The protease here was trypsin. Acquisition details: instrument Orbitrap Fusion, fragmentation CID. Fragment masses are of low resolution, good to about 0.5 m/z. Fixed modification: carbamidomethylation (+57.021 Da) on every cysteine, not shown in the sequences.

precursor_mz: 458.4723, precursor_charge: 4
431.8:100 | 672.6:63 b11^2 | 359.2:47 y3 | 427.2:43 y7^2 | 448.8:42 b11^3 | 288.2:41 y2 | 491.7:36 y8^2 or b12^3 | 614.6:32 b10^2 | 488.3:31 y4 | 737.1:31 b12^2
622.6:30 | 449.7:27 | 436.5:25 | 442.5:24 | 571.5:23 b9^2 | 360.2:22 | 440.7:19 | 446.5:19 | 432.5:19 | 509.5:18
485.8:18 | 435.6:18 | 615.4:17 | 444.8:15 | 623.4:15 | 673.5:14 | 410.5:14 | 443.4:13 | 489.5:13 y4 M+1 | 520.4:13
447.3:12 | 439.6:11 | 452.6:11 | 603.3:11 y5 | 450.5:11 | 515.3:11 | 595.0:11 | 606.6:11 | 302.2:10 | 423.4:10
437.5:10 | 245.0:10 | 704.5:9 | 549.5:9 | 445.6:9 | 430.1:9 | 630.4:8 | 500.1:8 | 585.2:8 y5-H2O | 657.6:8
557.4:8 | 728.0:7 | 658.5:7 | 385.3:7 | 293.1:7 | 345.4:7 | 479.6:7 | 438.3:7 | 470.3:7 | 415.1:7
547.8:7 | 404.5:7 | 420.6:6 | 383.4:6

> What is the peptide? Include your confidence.
FEQHHGIEYSDEALR
Conf.: 99%